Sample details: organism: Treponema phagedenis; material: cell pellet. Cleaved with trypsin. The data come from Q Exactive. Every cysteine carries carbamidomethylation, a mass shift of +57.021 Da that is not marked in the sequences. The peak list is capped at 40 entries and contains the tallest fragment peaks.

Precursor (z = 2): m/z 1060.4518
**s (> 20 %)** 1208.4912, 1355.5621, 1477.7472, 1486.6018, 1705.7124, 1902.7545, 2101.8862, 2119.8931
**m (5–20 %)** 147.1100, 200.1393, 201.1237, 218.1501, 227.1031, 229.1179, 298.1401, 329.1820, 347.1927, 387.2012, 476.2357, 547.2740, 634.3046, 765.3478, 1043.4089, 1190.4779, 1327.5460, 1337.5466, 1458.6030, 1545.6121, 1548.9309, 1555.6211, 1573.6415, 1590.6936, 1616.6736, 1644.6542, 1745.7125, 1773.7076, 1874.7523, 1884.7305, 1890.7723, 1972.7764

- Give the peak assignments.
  {"y1": 147.1100, "y2": 218.1501, "y3": 347.1927, "y4": 476.2357, "y5": 547.2740, "y6": 634.3046, "y7": 765.3478, "y13": 1590.6936, "y14": 1705.7124, "b2": 229.1179, "b10": 1208.4912, "b11": 1355.5621, "b12": 1486.6018, "b13": 1573.6415, "b14": 1644.6542, "b15": 1773.7076, "b16": 1902.7545, "y2-H2O": 200.1393, "y3-H2O": 329.1820, "y16-NH3": 1874.7523, "b9-H2O": 1043.4089, "b10-H2O": 1190.4779, "b11-H2O": 1337.5466, "b13-H2O": 1555.6211, "b16-H2O": 1884.7305, "a2": 201.1237, "a12": 1458.6030, "a14": 1616.6736, "a15": 1745.7125, "precursor": 2119.8931}

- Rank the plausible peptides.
  EVADDMERDFFMSAEEAK (confident, 99%)

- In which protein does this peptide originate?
  ATP-dependent Clp protease proteolytic subunit (clpP, A0A0B7GTQ8, Treponema phagedenis), residues 169 to 186.

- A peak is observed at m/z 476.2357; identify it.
  That peak, m/z 476.2357, is y4: the last 4 residues (EEAK), charge 1+.

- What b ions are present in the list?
  b2, b10, b11, b12, b13, b14, b15 and b16.